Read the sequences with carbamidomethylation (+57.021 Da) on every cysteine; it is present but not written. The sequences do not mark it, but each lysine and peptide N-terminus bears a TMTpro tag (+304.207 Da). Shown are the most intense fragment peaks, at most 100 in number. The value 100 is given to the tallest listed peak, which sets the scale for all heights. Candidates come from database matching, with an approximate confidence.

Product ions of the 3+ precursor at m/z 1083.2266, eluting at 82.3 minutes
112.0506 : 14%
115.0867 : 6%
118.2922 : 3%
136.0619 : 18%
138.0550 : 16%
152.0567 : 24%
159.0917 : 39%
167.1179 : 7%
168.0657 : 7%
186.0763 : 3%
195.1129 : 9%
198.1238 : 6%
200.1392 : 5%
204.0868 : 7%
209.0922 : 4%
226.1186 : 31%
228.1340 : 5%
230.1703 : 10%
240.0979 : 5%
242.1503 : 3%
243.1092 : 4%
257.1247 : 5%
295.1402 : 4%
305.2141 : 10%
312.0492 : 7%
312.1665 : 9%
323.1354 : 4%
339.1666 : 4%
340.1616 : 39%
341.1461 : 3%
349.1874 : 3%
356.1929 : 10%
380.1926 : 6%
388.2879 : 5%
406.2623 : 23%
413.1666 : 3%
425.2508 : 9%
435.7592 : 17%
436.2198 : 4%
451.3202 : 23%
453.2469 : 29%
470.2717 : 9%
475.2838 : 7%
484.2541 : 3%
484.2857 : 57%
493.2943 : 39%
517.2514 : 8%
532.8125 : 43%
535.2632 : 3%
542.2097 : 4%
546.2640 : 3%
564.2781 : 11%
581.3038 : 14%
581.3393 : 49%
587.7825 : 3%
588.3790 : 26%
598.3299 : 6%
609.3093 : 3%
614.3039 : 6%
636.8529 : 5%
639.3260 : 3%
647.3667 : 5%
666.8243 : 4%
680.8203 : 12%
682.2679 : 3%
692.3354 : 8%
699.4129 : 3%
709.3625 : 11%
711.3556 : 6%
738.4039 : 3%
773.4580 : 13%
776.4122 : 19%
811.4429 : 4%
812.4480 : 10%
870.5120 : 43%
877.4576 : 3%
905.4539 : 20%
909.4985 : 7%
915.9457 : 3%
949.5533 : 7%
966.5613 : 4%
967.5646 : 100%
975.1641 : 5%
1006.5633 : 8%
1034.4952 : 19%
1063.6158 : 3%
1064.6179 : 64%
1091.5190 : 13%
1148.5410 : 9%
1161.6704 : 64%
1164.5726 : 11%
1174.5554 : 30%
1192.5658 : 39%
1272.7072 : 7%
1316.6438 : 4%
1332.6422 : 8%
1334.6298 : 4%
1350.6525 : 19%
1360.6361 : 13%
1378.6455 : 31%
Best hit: TSPGEEEGTWPQNLQQPPPPGQHK
Assignment confidence: confident
Lower-ranked matches: none
Modifications: only the fixed ones
Formula: C131[13C]14H221N35[15N]4O45
Matched intensity: 77%
Backbone bonds with an ion: 16 of 23
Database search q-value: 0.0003
Protein match: Isoform 2 of Spectrin beta chain, erythrocytic (SPTB, P11277-2)
Protein's organism: Homo sapiens
Explained peaks: immonium W at 159.0917, int. PP-CO at 167.1179, int. PP at 195.1129, int. PQ-CO at 198.1238, int. NL-CO at 200.1392, int. PQ at 226.1186, int. NL at 228.1340, int. LQ at 242.1503, int. QN at 243.1092, int. QQ at 257.1247, intact tag at 305.2141, int. PQN at 340.1616, int. PPPG at 349.1874, int. QNL at 356.1929, int. PPGQ at 380.1926, b1 at 406.2623, int. PGEE at 413.1666, y5²⁺ at 435.7592, y1 at 451.3202, int. PQNL at 453.2469, b2-H2O at 475.2838, int. QNLQ at 484.2541, y6²⁺ at 484.2857, b2 at 493.2943, int. PPGQH at 517.2514, y7²⁺ at 532.8125, int. PGEEE at 542.2097, int. PQNLQ at 581.3038, y8²⁺ at 581.3393, y2 at 588.3790, int. PPPGQH at 614.3039, y9-NH3²⁺ at 636.8529, b4 at 647.3667, y3-NH3 at 699.4129, int. PQNLQQ at 709.3625, y4 at 773.4580, b5 at 776.4122, y5 at 870.5120, a6 at 877.4576, b6 at 905.4539, y6 at 967.5646, b7 at 1034.4952, y7 at 1064.6179, b8 at 1091.5190, y8 at 1161.6704, a9 at 1164.5726, b9-H2O at 1174.5554, b9 at 1192.5658, y9-NH3 at 1272.7072, a10 at 1350.6525, b10-H2O at 1360.6361, b10 at 1378.6455

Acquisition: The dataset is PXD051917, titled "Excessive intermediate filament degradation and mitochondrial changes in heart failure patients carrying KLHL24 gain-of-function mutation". The sample analysed here came from Homo sapiens. The protein sample was treated with trypsin for digestion. Fragmentation by HCD; spectra measured on Orbitrap Exploris 480.